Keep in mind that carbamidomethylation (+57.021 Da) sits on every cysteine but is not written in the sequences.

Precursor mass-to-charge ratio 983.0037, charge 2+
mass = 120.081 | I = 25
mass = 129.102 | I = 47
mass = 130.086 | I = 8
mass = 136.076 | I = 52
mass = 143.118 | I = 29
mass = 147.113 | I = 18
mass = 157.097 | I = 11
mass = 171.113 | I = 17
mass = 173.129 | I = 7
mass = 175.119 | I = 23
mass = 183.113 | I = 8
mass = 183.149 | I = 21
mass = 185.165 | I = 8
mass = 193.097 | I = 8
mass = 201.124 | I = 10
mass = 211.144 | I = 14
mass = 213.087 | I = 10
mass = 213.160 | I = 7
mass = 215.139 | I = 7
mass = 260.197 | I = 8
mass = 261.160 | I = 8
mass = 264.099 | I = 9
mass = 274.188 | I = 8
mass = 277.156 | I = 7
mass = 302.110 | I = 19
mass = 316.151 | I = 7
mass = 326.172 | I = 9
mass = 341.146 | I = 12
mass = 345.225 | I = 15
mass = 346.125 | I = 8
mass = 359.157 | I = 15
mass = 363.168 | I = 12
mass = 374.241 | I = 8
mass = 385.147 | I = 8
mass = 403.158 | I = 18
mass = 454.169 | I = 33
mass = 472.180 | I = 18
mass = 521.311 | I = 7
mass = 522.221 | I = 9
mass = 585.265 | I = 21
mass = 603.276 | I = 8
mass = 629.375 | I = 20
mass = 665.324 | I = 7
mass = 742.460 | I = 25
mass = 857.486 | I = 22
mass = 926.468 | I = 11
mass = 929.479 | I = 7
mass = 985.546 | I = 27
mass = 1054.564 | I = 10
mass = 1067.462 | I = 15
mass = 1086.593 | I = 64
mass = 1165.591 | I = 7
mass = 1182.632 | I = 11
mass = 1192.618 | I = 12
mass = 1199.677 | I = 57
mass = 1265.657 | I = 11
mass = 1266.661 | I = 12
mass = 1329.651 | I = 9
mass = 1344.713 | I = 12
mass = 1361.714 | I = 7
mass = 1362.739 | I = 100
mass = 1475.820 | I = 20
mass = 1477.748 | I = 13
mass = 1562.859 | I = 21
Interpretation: (+42.01)-SN(+0.98)GTSIYLTQDLGNIAVR 0.99
Mods: acetylation on the N-terminus and deamidation on N2; Theoretical neutral mass: 1963.9851 Da; Mass error: +3.9 ppm; Share of listed intensity explained: 49%; Backbone bonds with an ion: 12 of 17; Precursor neutral mass: 1963.993 Da; Order not shown by the fragments: S1-T4, G13-I15
Peak assignments:
y1: 175.12
y2: 274.19
y3: 345.23
y6: 629.38
y7: 742.46
y8: 857.49
y9: 985.55
y10: 1086.59
y11: 1199.68
y12: 1362.74
y13: 1475.82
y14: 1562.86
LG-28 internal: 143.12
LG internal: 171.11
SI-28 internal: 173.13
SI-18 internal: 183.11
SI internal: 201.12
LT internal: 215.14
IY internal: 277.16
imm. Y: 136.08

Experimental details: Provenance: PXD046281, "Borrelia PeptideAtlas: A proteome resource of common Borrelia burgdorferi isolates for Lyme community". Organism: Borreliella burgdorferi.